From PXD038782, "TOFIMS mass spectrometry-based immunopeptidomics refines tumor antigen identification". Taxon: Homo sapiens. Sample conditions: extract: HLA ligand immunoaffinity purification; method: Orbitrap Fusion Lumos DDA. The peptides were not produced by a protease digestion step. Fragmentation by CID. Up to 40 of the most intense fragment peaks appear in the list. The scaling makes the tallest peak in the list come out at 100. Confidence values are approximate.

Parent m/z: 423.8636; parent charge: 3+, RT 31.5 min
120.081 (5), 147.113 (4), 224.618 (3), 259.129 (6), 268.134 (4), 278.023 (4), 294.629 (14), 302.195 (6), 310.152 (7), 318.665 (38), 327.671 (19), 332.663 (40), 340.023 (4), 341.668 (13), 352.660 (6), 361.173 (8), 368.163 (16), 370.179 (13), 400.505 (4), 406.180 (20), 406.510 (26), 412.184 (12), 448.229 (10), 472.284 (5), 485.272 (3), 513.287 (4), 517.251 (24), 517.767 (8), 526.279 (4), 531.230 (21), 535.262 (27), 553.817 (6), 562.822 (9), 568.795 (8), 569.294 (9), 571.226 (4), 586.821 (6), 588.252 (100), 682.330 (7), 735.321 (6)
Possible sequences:
#1 RYQSFGNNHF	90%
Modified residues: none
Formula: C57H76N18O16
Theoretical neutral mass: 1268.5687 Da
Mass error: +0.2 ppm
Cleavages seen: 4 of 9
Taxon: Homo sapiens
Neutral mass: 1268.569 Da
Ion assignments: 120.08 imm(F); 224.62 b(3)++; 259.13 b(4)-H2O++; 268.13 b(4)++; 294.63 y(5)++; 332.66 b(5)-H2O++; 341.67 b(5)++; 361.17 b(6)-H2O++; 368.16 y(6)++; 370.18 b(6)++; 448.23 b(3); 517.25 b(4)-H2O; 531.23 y(4); 535.26 b(4); 571.23 y(5)-NH3; 588.25 y(5); 682.33 b(5); 735.32 y(6)